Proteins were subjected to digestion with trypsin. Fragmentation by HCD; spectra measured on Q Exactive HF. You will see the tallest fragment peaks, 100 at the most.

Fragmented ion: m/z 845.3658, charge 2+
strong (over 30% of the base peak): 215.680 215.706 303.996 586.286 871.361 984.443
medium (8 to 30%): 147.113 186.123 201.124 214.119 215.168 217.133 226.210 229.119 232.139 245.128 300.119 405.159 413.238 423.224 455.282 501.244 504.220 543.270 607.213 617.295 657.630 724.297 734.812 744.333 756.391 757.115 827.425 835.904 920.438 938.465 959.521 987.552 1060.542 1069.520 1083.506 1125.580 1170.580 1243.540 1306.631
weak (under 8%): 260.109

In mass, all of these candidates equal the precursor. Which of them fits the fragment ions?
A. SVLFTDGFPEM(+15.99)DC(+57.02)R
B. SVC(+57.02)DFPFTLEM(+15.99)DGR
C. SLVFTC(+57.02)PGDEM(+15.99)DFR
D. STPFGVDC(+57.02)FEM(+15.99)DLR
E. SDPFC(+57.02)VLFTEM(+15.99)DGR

SDPFC(+57.02)VLFTEM(+15.99)DGR, option E. How many b and y ions does each candidate match? 0 for A, 2 for B, 1 for C, 0 for D and 9 for E.

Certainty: very strong
Interpreted peaks: y2 = 232.139 | y6 = 724.297 | y7 = 871.361 | y8 = 984.443 | y9 = 1083.506 | y10 = 1243.540 | y12++ = 744.333 | b3 = 300.119 | b5 = 607.213 | y8-CH4SO = 920.438 | int(PFC(+57.02)) = 405.159